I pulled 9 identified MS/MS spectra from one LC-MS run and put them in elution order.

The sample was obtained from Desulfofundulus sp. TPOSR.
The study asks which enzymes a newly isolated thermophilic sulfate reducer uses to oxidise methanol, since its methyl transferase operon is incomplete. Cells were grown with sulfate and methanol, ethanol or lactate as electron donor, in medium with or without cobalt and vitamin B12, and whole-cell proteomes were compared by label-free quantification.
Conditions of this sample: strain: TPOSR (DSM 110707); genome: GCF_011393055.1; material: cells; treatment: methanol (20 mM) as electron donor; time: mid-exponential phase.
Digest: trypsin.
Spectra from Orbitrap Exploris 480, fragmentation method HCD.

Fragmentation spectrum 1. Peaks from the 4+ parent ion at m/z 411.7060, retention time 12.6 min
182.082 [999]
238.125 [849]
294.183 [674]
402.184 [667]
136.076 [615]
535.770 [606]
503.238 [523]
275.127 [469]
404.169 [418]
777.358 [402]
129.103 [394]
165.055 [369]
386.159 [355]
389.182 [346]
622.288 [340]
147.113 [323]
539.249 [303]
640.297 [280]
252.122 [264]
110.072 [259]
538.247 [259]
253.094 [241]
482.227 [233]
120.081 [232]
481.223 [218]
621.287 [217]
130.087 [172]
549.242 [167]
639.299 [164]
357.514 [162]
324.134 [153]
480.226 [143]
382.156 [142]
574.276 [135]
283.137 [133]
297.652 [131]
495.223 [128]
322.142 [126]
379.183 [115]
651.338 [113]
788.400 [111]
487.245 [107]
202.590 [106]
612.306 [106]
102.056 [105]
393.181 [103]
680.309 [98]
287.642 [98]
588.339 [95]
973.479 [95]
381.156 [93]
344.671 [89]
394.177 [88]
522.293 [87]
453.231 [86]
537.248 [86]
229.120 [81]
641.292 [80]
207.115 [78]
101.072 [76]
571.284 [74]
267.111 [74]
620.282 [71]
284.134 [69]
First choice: HHEVAPGQHEIDFK
Reliability: 99%
Elemental formula: C73H106N22O22
Monoisotopic mass: 1642.7852 Da
Measured neutral mass: 1642.795 Da
Order not shown by the fragments: G7-Q8, I11-D12
Peaks accounted for: imm Q = 101.07; imm E = 102.06; imm H = 110.07; imm F = 120.08; y1-18 = 129.10; y1-17 = 130.09; y1 = 147.11; b3^2+ = 202.59; b4^2+ = 252.12; b2 = 275.13; b5^2+ = 287.64; y2 = 294.18; y9^3+ = 357.51; b3-18 = 386.16; b3 = 404.17; y8^2+ = 487.25; int(HEID) = 495.22; b4 = 503.24; y4 = 522.29; y9^2+ = 535.77; int(PGQHE) = 549.24; y10^2+ = 571.28; b5 = 574.28; y11-17^2+ = 612.31; y5 = 651.34; y6 = 788.40; y8 = 973.48

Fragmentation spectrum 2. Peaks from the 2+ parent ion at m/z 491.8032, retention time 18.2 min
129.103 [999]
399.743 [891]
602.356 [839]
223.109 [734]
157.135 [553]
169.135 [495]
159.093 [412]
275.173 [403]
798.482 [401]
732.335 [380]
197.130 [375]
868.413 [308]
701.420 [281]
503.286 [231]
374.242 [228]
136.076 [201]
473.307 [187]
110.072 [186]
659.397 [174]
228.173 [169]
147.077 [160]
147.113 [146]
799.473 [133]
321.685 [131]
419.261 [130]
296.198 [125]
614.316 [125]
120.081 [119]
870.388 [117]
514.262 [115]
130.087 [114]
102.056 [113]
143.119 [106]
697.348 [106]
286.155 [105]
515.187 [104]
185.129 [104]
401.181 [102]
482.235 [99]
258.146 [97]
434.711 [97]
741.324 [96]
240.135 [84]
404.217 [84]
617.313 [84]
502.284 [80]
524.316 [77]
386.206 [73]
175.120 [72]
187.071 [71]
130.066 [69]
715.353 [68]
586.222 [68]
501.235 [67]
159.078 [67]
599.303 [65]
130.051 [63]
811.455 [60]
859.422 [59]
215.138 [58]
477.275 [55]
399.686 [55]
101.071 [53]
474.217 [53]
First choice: AIPVVVEQK
Reliability: 99%
Elemental formula: C45H79N11O13
Monoisotopic mass: 981.5859 Da
Protein: Type I-A CRISPR-associated protein Cas4/Csa1 (cas4a, A0A6N7IM04)
Position in protein: 180-188
Measured neutral mass: 981.592 Da
Order not shown by the fragments: A1-I2
Peaks accounted for: imm Q = 101.07; imm E = 102.06; y1-18 = 129.10; y1-17 = 130.09; y1 = 147.11; a2 = 157.14; b2 = 185.13; y2-17 = 258.15; y2 = 275.17; int(PVV) = 296.20; y3-18 = 386.21; y7^2+ = 399.74; y3 = 404.22; y4 = 503.29; int(PVVVE) = 524.32; y5 = 602.36; y6 = 701.42; y7 = 798.48

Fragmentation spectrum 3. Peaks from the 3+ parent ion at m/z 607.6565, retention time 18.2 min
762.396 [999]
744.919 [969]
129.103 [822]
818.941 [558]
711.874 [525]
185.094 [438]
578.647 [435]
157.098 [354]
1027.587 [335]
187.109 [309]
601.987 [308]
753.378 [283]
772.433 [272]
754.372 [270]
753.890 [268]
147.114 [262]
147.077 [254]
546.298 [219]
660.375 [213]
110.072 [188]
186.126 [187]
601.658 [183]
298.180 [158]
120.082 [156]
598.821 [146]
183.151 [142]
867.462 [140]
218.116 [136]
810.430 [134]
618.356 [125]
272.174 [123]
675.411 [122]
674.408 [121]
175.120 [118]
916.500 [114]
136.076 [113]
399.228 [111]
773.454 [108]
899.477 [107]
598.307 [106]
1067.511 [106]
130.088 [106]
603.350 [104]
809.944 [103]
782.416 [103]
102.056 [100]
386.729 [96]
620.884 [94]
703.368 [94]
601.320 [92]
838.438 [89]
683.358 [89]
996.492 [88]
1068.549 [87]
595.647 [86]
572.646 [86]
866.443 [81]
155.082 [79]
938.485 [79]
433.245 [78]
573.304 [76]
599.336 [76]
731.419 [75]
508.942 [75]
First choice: SPLTGGIKEANAGGIASQK, carrying a sodium ion in place of a proton (+21.982 Da) at an undetermined site
Reliability: 90%
Measured neutral mass: 1819.948 Da
Peaks accounted for: y1-18 = 129.10; y1-17 = 130.09; y1 = 147.11; a2 = 157.10; b2 = 185.09; b3 = 298.18; b4 = 399.23; y4 = 433.25; y17^3+ = 546.30; y18^3+ = 578.65; y12^2+ = 598.31; parent-18^3+ = 601.66; parent-17^3+ = 601.99; y6 = 603.35; y7 = 660.38; y14^2+ = 683.36; y15-17^2+ = 703.37; y15^2+ = 711.87; y8 = 731.42; y16-18^2+ = 753.38; y16-17^2+ = 753.89; y16^2+ = 762.40; y17-18^2+ = 809.94; y17-17^2+ = 810.43; y17^2+ = 818.94; y18^2+ = 867.46; y10-17 = 899.48; y10 = 916.50; y11 = 1067.51

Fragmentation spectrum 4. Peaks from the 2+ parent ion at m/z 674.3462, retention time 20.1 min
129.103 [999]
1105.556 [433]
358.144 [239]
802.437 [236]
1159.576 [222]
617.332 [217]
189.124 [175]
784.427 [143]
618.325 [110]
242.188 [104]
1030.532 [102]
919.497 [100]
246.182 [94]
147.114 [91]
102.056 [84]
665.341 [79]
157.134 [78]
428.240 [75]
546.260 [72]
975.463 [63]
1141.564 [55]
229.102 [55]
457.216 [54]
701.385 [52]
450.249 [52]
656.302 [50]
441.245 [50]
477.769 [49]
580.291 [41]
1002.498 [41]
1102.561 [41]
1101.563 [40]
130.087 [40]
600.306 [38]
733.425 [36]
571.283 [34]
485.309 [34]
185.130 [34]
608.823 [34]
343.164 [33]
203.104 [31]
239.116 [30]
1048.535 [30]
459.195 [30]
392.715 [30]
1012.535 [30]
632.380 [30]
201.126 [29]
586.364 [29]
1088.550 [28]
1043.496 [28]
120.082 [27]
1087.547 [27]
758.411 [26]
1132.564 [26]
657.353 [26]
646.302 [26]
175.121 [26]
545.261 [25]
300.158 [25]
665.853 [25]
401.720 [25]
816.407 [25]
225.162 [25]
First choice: ALKTATDTPMEVA
Reliability: 99%
Elemental formula: C57H98N14O21S
Monoisotopic mass: 1346.6752 Da
Measured neutral mass: 1346.678 Da
Order not shown by the fragments: A1-L2, K3-A5, V12-A13
Peaks accounted for: imm E = 102.06; a2 = 157.13; b2 = 185.13; y2 = 189.12; y3-18 = 300.16; int(PME) = 358.14; b8-18^2+ = 392.72; b8^2+ = 401.72; b9-18^2+ = 441.25; b9^2+ = 450.25; int(PMEV) = 457.22; int(TPME) = 459.20; b5 = 485.31; y5 = 546.26; b11-18^2+ = 571.28; b11^2+ = 580.29; b6 = 586.36; parent-18^2+ = 665.34; b7 = 701.39; b8-18 = 784.43; b8 = 802.44; b10 = 1030.53; b11-18 = 1141.56; b11 = 1159.58

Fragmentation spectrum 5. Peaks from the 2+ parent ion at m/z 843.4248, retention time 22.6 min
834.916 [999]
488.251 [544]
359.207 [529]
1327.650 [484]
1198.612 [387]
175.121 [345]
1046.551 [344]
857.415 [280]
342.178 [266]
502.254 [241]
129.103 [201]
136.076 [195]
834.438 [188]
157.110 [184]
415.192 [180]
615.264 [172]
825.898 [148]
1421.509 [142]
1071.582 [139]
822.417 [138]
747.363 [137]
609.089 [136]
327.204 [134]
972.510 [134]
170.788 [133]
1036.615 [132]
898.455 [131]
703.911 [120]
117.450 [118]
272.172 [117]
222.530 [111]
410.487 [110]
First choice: REEAEIEVLEEPSR
Reliability: 90%
Elemental formula: C70H116N20O28
Monoisotopic mass: 1684.8268 Da
Protein: RNA-binding protein KhpB (khpB, A0A1M6D2K9)
Position in protein: 26-39
Measured neutral mass: 1684.835 Da
Order not shown by the fragments: R1-E3, A4-E5, I6-E7, V8-E10, P12-S13
Peaks accounted for: y1-18 = 157.11; y1 = 175.12; y3-17 = 342.18; y3 = 359.21; b3 = 415.19; y4 = 488.25; b13-18^2+ = 747.36; parent-18^2+ = 834.44; parent-17^2+ = 834.92; b7 = 857.42; y9 = 1071.58; b10 = 1198.61; b11 = 1327.65

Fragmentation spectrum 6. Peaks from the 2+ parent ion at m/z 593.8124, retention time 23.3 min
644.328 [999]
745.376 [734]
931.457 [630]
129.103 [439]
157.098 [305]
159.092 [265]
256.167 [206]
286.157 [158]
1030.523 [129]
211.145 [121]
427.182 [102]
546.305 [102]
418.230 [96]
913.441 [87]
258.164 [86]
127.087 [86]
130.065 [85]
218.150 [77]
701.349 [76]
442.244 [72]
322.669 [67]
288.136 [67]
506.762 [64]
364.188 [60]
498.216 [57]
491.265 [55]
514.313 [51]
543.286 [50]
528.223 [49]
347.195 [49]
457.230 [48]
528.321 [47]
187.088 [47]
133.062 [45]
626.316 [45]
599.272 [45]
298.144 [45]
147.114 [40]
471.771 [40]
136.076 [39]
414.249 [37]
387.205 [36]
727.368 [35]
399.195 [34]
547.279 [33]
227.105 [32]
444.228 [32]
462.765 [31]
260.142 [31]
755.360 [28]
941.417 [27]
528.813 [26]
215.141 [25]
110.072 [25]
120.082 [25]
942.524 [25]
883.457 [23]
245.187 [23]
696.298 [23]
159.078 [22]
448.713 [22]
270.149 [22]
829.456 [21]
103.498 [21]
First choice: GVVWTPEAEAK
Reliability: 99%
Elemental formula: C54H83N13O17
Monoisotopic mass: 1185.6030 Da
Protein: Formate--tetrahydrofolate ligase (fhs, A0A1M6DXT7)
Position in protein: 488-498
Measured neutral mass: 1185.610 Da
Order not shown by the fragments: G1-V2
Peaks accounted for: a2 = 129.10; y1 = 147.11; b2 = 157.10; imm W = 159.09; y2 = 218.15; int(PE) = 227.11; b3 = 256.17; int(VW-28) = 258.16; int(WT-28) = 260.14; int(VW) = 286.16; int(WT) = 288.14; int(PEA) = 298.14; y6^2+ = 322.67; y3 = 347.20; y7-18^2+ = 364.19; int(VWT) = 387.21; a4 = 414.25; y4 = 418.23; int(PEAE) = 427.18; b4 = 442.24; y8-18^2+ = 457.23; y9-18^2+ = 506.76; b5 = 543.29; y5 = 547.28; y6-18 = 626.32; y6 = 644.33; y7-18 = 727.37; y7 = 745.38; y8-18 = 913.44; y8 = 931.46; y9 = 1030.52

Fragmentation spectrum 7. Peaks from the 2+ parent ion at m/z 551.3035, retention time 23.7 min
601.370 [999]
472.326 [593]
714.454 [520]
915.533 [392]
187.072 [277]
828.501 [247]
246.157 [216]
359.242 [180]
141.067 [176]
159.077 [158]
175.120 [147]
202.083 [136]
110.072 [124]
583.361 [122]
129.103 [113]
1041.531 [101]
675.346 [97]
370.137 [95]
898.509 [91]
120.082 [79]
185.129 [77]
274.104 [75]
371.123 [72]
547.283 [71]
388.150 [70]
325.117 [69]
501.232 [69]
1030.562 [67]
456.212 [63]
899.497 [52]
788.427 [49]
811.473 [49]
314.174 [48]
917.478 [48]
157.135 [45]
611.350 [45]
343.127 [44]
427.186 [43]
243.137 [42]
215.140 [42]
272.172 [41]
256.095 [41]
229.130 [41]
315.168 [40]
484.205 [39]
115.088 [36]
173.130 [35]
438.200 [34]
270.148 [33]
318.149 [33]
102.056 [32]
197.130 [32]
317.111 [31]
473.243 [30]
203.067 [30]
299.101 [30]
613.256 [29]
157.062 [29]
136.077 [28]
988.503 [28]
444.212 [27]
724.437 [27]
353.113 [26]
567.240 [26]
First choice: ADSNLELIAR
Reliability: 99%
Elemental formula: C46H80N14O17
Monoisotopic mass: 1100.5826 Da
Measured neutral mass: 1100.592 Da
Order not shown by the fragments: none
Peaks accounted for: imm E = 102.06; int(IA-28) = 157.14; a2 = 159.08; y1 = 175.12; int(IA) = 185.13; b2 = 187.07; int(SN) = 202.08; int(DS) = 203.07; int(LE-28) = 215.14; y2-17 = 229.13; int(LE) = 243.14; y2 = 246.16; b3-18 = 256.10; b3 = 274.10; int(DSN-18) = 299.10; int(SNL) = 315.17; int(DSN) = 317.11; y3 = 359.24; b4-18 = 370.14; b4-17 = 371.12; b4 = 388.15; int(SNLE) = 444.21; y4 = 472.33; b5-17 = 484.21; b5 = 501.23; y5-18 = 583.36; y5 = 601.37; b6-17 = 613.26; y6 = 714.45; y7-17 = 811.47; y7 = 828.50; y8-17 = 898.51; y8 = 915.53; y9 = 1030.56

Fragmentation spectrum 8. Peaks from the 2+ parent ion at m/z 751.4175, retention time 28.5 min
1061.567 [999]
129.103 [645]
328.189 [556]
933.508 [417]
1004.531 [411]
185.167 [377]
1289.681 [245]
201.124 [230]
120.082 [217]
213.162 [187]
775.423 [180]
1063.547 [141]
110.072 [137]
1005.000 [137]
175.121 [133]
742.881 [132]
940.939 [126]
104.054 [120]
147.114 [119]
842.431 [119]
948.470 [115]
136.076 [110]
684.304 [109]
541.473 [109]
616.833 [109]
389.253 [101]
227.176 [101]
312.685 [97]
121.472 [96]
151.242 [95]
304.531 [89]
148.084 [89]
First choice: LVDIGAGTSDIAITR
Reliability: 99%
Elemental formula: C64H112N18O23
Monoisotopic mass: 1500.8148 Da
Measured neutral mass: 1500.820 Da
Order not shown by the fragments: L1-V2, G7-A12, I13-T14
Peaks accounted for: y1 = 175.12; a2 = 185.17; b2 = 213.16; b3 = 328.19; y3 = 389.25; y9 = 933.51; y10 = 1004.53; y11 = 1061.57; y13 = 1289.68

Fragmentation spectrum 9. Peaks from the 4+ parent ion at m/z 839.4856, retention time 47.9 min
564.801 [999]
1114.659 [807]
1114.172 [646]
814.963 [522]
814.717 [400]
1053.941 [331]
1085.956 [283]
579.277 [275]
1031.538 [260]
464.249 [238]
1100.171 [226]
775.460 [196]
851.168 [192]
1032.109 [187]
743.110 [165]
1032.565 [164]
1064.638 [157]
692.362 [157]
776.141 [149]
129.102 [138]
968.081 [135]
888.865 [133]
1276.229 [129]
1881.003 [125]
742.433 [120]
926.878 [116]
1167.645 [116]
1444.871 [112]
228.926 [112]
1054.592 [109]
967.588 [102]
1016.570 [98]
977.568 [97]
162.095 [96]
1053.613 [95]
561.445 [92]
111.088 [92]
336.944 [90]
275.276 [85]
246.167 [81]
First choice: VPLDQIREDLIEKVVRPIIPPELLN(deam)STTR
Reliability: 90%
Elemental formula: C150H256N40O46
Monoisotopic mass: 3353.8922 Da
Protein: S-adenosylmethionine synthase (metK, A0A1M6I210)
Position in protein: 205-233
Measured neutral mass: 3353.913 Da
Order not shown by the fragments: L3-D4, Q5-I11, K13-I19, P21-L23, S26-R29
Peaks accounted for: y4 = 464.25; y10^2+ = 564.80; y5 = 579.28; y6 = 692.36; b19^3+ = 743.11; b20^3+ = 775.46; y28^4+ = 814.72; y28^4+ isotope = 814.96; y17^2+ = 967.59; y17^2+ isotope = 968.08; y25^3+ = 977.57; y9 = 1031.54; y18^2+ = 1032.11; y27^3+ = 1053.61; y27^3+ isotope = 1053.94; y28^3+ = 1085.96; b19^2+ = 1114.17